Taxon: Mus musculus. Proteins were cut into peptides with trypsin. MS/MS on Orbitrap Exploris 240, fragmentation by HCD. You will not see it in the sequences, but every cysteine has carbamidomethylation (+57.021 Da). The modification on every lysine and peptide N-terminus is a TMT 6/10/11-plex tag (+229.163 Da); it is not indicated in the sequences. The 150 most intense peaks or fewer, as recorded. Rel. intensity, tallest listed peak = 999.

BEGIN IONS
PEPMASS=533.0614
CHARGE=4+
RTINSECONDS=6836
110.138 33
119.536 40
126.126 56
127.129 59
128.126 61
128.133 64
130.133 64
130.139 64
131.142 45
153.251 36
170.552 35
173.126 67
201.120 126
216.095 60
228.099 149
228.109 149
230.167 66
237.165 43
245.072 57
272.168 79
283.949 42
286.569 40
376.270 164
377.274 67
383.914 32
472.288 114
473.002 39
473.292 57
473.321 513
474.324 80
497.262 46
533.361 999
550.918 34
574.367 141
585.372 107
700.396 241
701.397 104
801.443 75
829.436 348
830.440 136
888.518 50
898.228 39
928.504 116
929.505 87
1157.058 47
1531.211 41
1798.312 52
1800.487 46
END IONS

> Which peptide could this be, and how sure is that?
- EILDEVISLSQVTPK | confident, 99%

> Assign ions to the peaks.
ion	m/z
reporter	126.126
reporter	127.129
reporter	128.126
reporter	128.133
reporter	130.133
reporter	130.139
reporter	131.142
IS-CO internal	173.126
IS internal	201.120
SQ internal	216.095
whole tag	230.167
y2++	237.165
DE internal	245.072
y1	376.270
y1 isotope	377.274
b2	472.288
b2 isotope	473.292
y2	473.321
y2 isotope	474.324
y3	574.367
b3	585.372
b4	700.396
b4 isotope	701.397
a5	801.443
b5	829.436
b5 isotope	830.440
y6	888.518
b6	928.504
b6 isotope	929.505

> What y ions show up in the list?
y1, y2, y3 and y6.

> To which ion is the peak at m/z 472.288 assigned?
At m/z 472.288 the ion is b2, which denotes the first 2 residues (EI), charge 1+.

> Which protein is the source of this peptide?
Dynamin-like GTPase OPA1, mitochondrial (Opa1, P58281), residues 600 to 614 (other genes whose proteins hold it: 1).

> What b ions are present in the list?
b2, b3, b4, b5 and b6.